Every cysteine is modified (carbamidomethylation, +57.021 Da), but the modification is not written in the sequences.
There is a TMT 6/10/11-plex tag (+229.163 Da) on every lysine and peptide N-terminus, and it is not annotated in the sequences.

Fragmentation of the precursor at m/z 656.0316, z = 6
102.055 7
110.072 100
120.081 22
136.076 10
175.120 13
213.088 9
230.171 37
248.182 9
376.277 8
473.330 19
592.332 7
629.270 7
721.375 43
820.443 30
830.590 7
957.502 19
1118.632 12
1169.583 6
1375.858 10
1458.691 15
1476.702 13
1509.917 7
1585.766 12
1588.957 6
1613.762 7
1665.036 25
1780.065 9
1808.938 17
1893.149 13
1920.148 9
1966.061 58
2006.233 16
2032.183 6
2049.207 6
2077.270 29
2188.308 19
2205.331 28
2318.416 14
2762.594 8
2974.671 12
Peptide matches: {"NFTEVHPDYGSHIQALLDKYNAEKPK": "99%"}
Modified residues: only the fixed ones
Chemical formula: C168[13C]16H284N40[15N]4O50
Calculated mass: 3930.1451 Da
Precursor mass error: +0.2 ppm
Intensity explained: 77%
Backbone bonds with an ion: 16 of 25
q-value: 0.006
Organism: Homo sapiens
Measured neutral mass: 3930.146 Da
Residues whose order the peaks leave open: N1-T3, P7-D8, Y9-S11, K19-E23
Ion assignments: 110.072 -> immonium H; 721.375 -> b4; 230.171 -> intact tag; 820.443 -> b5; 2077.270 -> y12; 2205.331 -> y13; 1665.036 -> y8; 120.081 -> immonium F; 957.502 -> b6; 2188.308 -> y13-NH3; 473.330 -> y2; 2006.233 -> y11; 1458.691 -> b11-H2O; 2318.416 -> y14; 1476.702 -> b11; 1893.149 -> y10; 2974.671 -> y20; 1585.766 -> a12; 136.076 -> immonium Y; 1780.065 -> y9; 213.088 -> int(PD); 376.277 -> y1; 2762.594 -> y18; 1613.762 -> b12; 102.055 -> immonium E; 830.590 -> y3; 592.332 -> b3; 1169.583 -> b8

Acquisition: Species: Homo sapiens. Conditions of this sample: strain: iPSC line with NKX2-1 GFP and SFTPC tdTomato reporters; material: iPSC-derived alveolar epithelial type 2 cells; genotype: doxycycline-inducible KRAS G12D in AAVS1; extract: whole proteome; tmt mix: doxycycline vs vehicle. Digestion was done with trypsin. Measured on Q Exactive HF-X. The peak lists were processed by MaxQuant, which moves fragments of known charge to their 1+ m/z.